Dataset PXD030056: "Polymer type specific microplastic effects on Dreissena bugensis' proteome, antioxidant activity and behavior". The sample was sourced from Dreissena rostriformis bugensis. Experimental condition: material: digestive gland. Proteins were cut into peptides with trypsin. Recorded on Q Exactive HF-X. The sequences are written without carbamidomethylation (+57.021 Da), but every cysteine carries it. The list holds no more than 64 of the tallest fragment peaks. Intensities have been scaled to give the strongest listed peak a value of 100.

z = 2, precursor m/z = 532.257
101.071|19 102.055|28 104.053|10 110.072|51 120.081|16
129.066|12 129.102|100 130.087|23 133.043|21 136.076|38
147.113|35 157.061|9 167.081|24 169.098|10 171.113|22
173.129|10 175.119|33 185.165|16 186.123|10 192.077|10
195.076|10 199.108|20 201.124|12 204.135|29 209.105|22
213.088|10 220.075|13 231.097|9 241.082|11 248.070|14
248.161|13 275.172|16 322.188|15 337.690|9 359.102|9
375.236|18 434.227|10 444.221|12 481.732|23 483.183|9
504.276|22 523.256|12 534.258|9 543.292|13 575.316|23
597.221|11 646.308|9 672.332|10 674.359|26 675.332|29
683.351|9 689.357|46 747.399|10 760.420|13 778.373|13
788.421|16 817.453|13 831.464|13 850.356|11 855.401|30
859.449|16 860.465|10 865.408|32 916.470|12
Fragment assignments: 102.055 (immonium E) | 129.102 (y1-H2O) | 130.087 (y1-NH3) | 147.113 (y1) | 171.113 (a2) | 199.108 (b2) | 434.227 (y4) | 481.732 (y9++) | 523.256 (prec-H2O++) | 778.373 (y7) | 865.408 (y8)
Potential peptides: {"TPSGTWSAEK": "99%"}
Formula: C46H70N12O17
Calculated mass: 1062.4982 Da
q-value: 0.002
Source protein: Selenium-binding protein 1 (DPMN_140320, A0A9D4GAR4)
Protein positions: 83-92
Order not shown by the fragments: G4-W6, S7-E9